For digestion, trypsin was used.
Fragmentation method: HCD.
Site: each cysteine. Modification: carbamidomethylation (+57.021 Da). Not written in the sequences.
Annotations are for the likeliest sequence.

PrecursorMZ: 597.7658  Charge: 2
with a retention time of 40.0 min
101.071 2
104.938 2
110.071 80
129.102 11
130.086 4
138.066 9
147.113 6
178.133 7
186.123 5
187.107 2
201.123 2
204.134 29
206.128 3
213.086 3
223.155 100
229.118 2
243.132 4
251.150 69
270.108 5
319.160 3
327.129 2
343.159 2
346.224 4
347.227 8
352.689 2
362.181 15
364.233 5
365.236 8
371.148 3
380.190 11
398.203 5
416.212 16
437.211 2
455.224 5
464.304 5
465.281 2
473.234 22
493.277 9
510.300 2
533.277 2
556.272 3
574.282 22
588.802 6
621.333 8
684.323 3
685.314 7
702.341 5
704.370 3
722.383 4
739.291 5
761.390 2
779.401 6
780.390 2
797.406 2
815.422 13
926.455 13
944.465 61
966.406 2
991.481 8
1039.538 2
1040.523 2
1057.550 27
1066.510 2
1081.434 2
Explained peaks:
147.11 y1 +K
739.29 y6
966.41 y8 +NI
1081.43 y9 +D
229.12 b2 +LD
343.16 b3 +N
129.10 y1-H2O
130.09 y1-NH3
201.12 a2
Assignment: LDNISCTDEK
Confidence: 0.90
Next best: nothing close
Modified residues: only the fixed ones | Formula: C47H79N13O21S | Monoisotopic mass: 1193.5234 Da | Precursor error: -5.3 ppm | Bonds covered: 5 of 9 | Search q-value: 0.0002 | Precursor neutral mass: 1193.517 Da
Another precursor seems to contribute: HIELQTGPDGK/2 at m/z 597.81, with y2 204.13, b2 251.15, y3 319.16, b3 380.19, y4 416.21, y5 473.23, b4 493.28, y6 574.28, b5 621.33, y7 702.34, b6 722.38, b7 779.40, y8 815.42, y9 944.47, b9 991.48, y10 1057.55